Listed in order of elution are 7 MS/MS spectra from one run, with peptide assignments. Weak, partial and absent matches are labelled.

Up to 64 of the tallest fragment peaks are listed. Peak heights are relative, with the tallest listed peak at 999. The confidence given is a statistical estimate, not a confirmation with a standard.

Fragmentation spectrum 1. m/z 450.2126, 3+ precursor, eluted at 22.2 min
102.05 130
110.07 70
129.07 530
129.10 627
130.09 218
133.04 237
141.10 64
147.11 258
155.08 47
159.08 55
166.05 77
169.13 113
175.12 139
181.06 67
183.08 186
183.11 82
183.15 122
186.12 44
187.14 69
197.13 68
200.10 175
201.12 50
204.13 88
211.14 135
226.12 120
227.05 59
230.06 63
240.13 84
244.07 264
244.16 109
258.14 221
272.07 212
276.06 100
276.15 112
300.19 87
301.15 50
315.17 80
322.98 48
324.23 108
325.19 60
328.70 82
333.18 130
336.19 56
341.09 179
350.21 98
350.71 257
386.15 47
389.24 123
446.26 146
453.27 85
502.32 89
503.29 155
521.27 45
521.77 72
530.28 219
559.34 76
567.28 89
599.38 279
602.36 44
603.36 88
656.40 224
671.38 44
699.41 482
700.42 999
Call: EC[Carbamidomethyl]C[Carbamidomethyl]DKPLLE[Carbamidomethyl]K - 0.50; else EC[Carbamidomethyl]C[Carbamidomethyl]D[Carbamidomethyl]KPLLEK - 0.15; else EC[Carbamidomethyl]C[Carbamidomethyl]DK[Carbamidomethyl]PLLEK - 0.05; else none of these - 0.30
The peaks do not settle the modification site.
Measured neutral mass: 1347.616 Da
Peak labels (first sequence):
- y1, 147.11
- y2, 333.18
- y3, 446.26
- y4, 559.34
- y5, 656.40
- y5(2+), 328.70
- y8(2+), 530.28
- y1-18, 129.10
- y1-17, 130.09
- y2-18, 315.17
- y8-18(2+), 521.27
- y8-17(2+), 521.77
- b2-18, 272.07
- a1, 102.05
- C(cam) immonium, 133.04

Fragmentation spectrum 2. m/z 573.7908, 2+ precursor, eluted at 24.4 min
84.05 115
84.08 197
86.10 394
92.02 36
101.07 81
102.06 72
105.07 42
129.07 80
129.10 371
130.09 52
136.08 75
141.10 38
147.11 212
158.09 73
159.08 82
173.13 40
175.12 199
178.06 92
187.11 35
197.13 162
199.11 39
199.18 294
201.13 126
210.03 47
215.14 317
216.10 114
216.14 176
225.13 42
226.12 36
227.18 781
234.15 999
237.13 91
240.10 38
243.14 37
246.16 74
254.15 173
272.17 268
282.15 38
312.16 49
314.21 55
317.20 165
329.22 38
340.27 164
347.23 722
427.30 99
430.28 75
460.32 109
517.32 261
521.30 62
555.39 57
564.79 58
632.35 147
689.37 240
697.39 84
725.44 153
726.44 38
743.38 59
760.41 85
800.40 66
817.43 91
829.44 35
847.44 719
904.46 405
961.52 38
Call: EISQD[Carbamidomethyl]SLAAR - 0.70; else none of these - 0.30
Measured neutral mass: 1145.567 Da
Peak labels:
- y1, 175.12
- y2, 246.16
- y3, 317.20
- y4, 430.28
- y5, 517.32
- y6, 689.37
- y7, 817.43
- y8, 904.46
- b2, 243.14
- y1-17, 158.09
- y7-17, 800.40
- b2-18, 225.13
- b3-18, 312.16
- a1, 102.06
- a2, 215.14
- prec-18(2+), 564.79
- internal SLA-18, 254.15
- internal SLA, 272.17
- E-18 immonium, 84.05
- L/I immonium, 86.10
- Q immonium, 101.07

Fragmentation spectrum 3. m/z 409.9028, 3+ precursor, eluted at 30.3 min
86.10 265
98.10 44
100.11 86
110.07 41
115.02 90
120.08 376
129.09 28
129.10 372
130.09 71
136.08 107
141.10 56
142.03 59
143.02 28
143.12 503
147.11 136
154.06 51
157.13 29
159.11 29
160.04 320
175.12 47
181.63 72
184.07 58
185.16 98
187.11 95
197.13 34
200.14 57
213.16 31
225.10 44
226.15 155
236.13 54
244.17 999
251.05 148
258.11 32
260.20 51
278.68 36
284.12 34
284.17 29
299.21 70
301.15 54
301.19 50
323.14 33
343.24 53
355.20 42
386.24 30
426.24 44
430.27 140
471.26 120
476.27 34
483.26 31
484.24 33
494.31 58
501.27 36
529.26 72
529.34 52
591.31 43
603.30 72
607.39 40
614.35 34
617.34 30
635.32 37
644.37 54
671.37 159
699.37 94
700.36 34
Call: [Carbamidomethyl]-IKGDIDVSVPK - 0.55; else IK[Carbamidomethyl]GDIDVSVPK - 0.10; else IKGD[Carbamidomethyl]IDVSVPK - 0.10; else none of these - 0.25
The peaks do not settle the modification site.
Measured neutral mass: 1226.687 Da
Peak labels (first sequence):
- y1, 147.11
- y2, 244.17
- y3, 343.24
- y4, 430.27
- y5, 529.34
- y6, 644.37
- b2, 299.21
- b4, 471.26
- b4(2+), 236.13
- b6, 699.37
- y1-18, 129.10
- y1-17, 130.09
- y2-18, 226.15
- b2-18(2+), 141.10
- a1, 143.12
- a6, 671.37
- prec(2+), 614.35
- internal VS-28, 159.11
- internal VS, 187.11
- internal VP, 197.13
- internal KGD, 301.15
- L/I immonium, 86.10

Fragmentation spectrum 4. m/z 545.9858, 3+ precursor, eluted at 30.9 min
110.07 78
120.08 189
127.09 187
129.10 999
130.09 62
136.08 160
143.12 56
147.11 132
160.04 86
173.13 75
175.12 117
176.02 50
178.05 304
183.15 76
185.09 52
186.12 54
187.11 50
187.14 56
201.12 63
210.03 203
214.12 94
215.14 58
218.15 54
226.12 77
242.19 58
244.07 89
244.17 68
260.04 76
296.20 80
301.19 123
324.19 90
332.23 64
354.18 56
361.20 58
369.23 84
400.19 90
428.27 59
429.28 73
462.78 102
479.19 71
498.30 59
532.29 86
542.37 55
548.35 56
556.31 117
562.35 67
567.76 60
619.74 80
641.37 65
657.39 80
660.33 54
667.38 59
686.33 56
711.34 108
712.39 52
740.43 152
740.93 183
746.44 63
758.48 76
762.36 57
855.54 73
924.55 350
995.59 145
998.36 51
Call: [Carbamidomethyl]-VGGEIKAPAVDIKGPK - 0.55; else VGGE[Carbamidomethyl]IKAPAVDIKGPK - 0.15; else none of these - 0.30
The peaks do not settle the modification site.
Measured neutral mass: 1634.936 Da
Peak labels (first sequence):
- y1, 147.11
- y2, 244.17
- y3, 301.19
- y4, 429.28
- y5, 542.37
- y6, 657.39
- y9, 924.55
- y9(2+), 462.78
- y10, 995.59
- y10(2+), 498.30
- y11(2+), 562.35
- y15(2+), 740.43
- b2, 214.12
- b4, 400.19
- b7, 712.39
- y1-17, 130.09
- a1, 129.10
- a2, 186.12
- internal IK, 242.19
- y15(2+) iso1, 740.93

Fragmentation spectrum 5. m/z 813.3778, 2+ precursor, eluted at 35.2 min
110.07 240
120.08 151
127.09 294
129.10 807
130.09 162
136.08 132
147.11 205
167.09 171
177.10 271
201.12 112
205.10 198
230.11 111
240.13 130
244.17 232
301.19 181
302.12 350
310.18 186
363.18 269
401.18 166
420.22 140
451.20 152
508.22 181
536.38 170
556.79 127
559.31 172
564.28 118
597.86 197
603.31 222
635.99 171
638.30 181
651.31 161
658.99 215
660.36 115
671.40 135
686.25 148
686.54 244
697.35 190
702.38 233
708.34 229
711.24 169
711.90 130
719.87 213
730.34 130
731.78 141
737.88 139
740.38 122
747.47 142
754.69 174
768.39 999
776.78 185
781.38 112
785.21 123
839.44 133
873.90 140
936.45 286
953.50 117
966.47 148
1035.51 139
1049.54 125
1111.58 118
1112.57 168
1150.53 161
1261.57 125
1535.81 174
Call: ISM[Oxidation]QDVD[Carbamidomethyl]LSLGSC[Carbamidomethyl]K - 0.40; else none of these - 0.60
Measured neutral mass: 1624.741 Da
Peak labels:
- y1, 147.11
- y4, 451.20
- y5, 564.28
- y6, 651.31
- y8, 936.45
- y9, 1035.51
- y10, 1150.53
- b2, 201.12
- y1-18, 129.10
- y1-17, 130.09
- y11-17, 1261.57

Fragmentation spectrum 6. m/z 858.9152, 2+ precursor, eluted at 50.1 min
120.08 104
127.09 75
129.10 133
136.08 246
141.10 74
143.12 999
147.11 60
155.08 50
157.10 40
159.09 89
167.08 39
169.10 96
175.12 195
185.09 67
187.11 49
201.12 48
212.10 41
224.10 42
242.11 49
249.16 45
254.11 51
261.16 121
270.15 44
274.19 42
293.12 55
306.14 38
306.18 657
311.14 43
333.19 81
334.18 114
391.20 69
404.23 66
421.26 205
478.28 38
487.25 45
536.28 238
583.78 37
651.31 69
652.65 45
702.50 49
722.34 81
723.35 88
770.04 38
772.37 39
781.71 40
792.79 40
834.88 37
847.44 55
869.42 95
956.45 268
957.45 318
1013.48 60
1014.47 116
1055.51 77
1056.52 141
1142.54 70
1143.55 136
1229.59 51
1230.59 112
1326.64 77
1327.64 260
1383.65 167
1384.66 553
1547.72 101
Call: [Carbamidomethyl]-LYGPSSVSFADDFVR - 0.70; else none of these - 0.30
Measured neutral mass: 1715.816 Da
Peak labels:
- y1, 175.12
- y2, 274.19
- y3, 421.26
- y4, 536.28
- y5, 651.31
- y6, 722.34
- y7, 869.42
- y8, 956.45
- y9, 1055.51
- y10, 1142.54
- y11, 1229.59
- y12, 1326.64
- y13, 1383.65
- b2, 334.18
- b3, 391.20
- y3-17, 404.23
- a1, 143.12
- a2, 306.18
- internal GP-28, 127.09
- internal GP, 155.08
- internal PS-28, 157.10
- internal PS-18, 167.08
- internal SV-18, 169.10
- internal PS, 185.09
- internal SV, 187.11
- internal GPS-18, 224.10
- internal GPS, 242.11
- internal SFA, 306.14
- F immonium, 120.08
- Y immonium, 136.08
- y8 iso1, 957.45

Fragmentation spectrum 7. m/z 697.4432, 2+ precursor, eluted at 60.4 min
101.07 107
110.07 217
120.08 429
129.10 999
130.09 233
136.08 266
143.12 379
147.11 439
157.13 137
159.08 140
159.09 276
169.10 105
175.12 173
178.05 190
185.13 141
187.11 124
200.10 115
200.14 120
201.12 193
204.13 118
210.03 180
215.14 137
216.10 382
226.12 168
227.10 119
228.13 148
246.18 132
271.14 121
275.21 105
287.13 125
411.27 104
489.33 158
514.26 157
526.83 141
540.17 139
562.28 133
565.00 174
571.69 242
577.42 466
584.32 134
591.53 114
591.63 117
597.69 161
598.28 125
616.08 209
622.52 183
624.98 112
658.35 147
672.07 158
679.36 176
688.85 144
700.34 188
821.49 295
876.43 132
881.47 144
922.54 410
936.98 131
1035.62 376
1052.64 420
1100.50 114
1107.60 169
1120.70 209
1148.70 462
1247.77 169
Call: [Formyl]-LLRPVVDTILVK - 0.65; else none of these - 0.35
Measured neutral mass: 1392.872 Da
Peak labels:
- y1, 147.11
- y2, 246.18
- b3, 411.27
- b7, 821.49
- b8, 922.54
- b9, 1035.62
- b10, 1148.70
- b11, 1247.77
- y1-18, 129.10
- y1-17, 130.09

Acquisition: Sample: Mus musculus. Sample details: material: keratinocytes; genotype: Cre-inducible TurboID-MAP3K1 transgenic. The digestion used trypsin. The measurements used Orbitrap Eclipse as the mass spectrometer and HCD for fragmentation.